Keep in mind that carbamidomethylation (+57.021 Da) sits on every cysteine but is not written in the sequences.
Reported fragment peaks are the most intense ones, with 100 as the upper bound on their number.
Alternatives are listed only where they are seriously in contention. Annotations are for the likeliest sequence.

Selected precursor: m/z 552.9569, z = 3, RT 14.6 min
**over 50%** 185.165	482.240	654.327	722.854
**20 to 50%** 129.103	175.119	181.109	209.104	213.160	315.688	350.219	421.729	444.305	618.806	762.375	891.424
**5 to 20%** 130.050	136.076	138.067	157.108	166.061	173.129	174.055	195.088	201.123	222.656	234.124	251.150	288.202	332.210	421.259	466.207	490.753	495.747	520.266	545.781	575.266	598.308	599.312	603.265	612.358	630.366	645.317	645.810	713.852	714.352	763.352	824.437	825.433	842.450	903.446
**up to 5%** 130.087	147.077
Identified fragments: y1 175.12; y2 288.20; y3 444.31; y3^2 222.66; y5 630.37; y5^2 315.69; y7 842.45; y7^2 421.73; y10^2 618.81; y11^2 654.33; y12^2 722.85; y12^3 482.24; b2 213.16; b3 350.22; b4 421.26; y1-H2O 157.11; y5-H2O 612.36; y7-H2O 824.44; y11-H2O^2 645.32; y11-NH3^2 645.81; y12-H2O^2 713.85; b3-H2O 332.21; a2 185.17; int. HA-CO 181.11; int. HA 209.10; int. LH 251.15; int. HAEQ 466.21; y12-H2O^2 13C 714.35
Plausible peptides:
* VLHAEQHPDADRLR: 0.99
Formula: C70H113N25O22 | Monoisotopic mass: 1655.8492 Da | Matched intensity: 76% | Backbone bonds with an ion: 8 of 13 | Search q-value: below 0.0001 | Protein match: Phenylalanine--tRNA ligase beta subunit (pheT, A1B4B0) | Taxon: Paracoccus denitrificans | Neutral mass: 1655.849 Da

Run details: In terms of species, the sample is from Paracoccus denitrificans PD1222. Sample conditions: strain: PD1222; material: cells; time: mid-exponential phase; extract: SDS lysate, tryptic peptides (SP3). Proteins were cut into peptides with trypsin. The spectra were recorded on Q Exactive.